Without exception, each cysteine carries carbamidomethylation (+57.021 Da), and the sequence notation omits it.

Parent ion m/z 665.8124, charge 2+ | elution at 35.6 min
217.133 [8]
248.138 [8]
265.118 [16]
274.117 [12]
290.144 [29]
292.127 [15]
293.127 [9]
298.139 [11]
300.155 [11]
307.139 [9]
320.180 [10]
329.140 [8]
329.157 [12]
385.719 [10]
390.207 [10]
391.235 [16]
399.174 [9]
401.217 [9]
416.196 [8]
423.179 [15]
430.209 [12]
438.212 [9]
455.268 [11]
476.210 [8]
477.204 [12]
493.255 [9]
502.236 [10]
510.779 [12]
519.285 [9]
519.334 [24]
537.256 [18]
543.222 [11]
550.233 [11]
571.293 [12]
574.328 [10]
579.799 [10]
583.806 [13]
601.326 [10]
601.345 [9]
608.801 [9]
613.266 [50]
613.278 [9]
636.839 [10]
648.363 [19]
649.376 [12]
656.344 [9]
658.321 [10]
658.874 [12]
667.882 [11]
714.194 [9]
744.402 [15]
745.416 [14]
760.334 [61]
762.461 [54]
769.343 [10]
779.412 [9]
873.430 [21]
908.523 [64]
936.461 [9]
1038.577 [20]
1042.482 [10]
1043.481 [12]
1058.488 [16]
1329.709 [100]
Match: AWAELFHADDR
How sure: almost certain, 99%
Other candidates: nothing close
Modified residues: none; Chemical formula: C60H83N17O18; Calculated mass: 1329.6102 Da; Precursor mass error: +0.0 ppm; Intensity explained: 21%; Bonds covered: 7 of 10; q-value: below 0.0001; Protein match: PAS-containing EAL phosphodiesterase (CCNA_01140, A0A0H3C782); Position in protein: 49-59; Organism: Caulobacter vibrioides
Peak identities:
217.133 [8] (unassigned)
248.138 [8] (unassigned)
265.118 [16] (unassigned)
274.117 [12] (unassigned)
290.144 [29] (y2)
292.127 [15] (unassigned)
293.127 [9] (unassigned)
298.139 [11] (unassigned)
300.155 [11] (unassigned)
307.139 [9] (y5++)
320.180 [10] (unassigned)
329.140 [8] (unassigned)
329.157 [12] (b3)
385.719 [10] (unassigned)
390.207 [10] (unassigned)
391.235 [16] (unassigned)
399.174 [9] (unassigned)
401.217 [9] (unassigned)
416.196 [8] (unassigned)
423.179 [15] (unassigned)
430.209 [12] (unassigned)
438.212 [9] (unassigned)
455.268 [11] (unassigned)
476.210 [8] (y4)
477.204 [12] (unassigned)
493.255 [9] (unassigned)
502.236 [10] (unassigned)
510.779 [12] (unassigned)
519.285 [9] (unassigned)
519.334 [24] (unassigned)
537.256 [18] (y9++)
543.222 [11] (unassigned)
550.233 [11] (unassigned)
571.293 [12] (b5)
574.328 [10] (unassigned)
579.799 [10] (unassigned)
583.806 [13] (unassigned)
601.326 [10] (unassigned)
601.345 [9] (unassigned)
608.801 [9] (unassigned)
613.266 [50] (y5)
613.278 [9] (unassigned)
636.839 [10] (unassigned)
648.363 [19] (unassigned)
649.376 [12] (unassigned)
656.344 [9] (unassigned)
658.321 [10] (unassigned)
658.874 [12] (unassigned)
667.882 [11] (unassigned)
714.194 [9] (unassigned)
744.402 [15] (unassigned)
745.416 [14] (unassigned)
760.334 [61] (y6)
762.461 [54] (unassigned)
769.343 [10] (unassigned)
779.412 [9] (unassigned)
873.430 [21] (y7)
908.523 [64] (unassigned)
936.461 [9] (unassigned)
1038.577 [20] (unassigned)
1042.482 [10] (unassigned)
1043.481 [12] (unassigned)
1058.488 [16] (unassigned)
1329.709 [100] (unassigned)

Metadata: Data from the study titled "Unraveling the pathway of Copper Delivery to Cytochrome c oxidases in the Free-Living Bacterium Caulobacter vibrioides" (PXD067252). The specimen is from Caulobacter vibrioides NA1000. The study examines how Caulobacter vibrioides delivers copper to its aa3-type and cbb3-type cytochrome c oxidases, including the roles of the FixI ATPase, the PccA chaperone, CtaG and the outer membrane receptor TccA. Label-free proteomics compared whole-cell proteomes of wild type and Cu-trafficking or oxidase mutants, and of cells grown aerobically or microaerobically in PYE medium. Sample conditions: strain: NA1000; material: whole cells. The peptides result from digestion with trypsin. The experiment used timsTOF Pro as its mass spectrometer.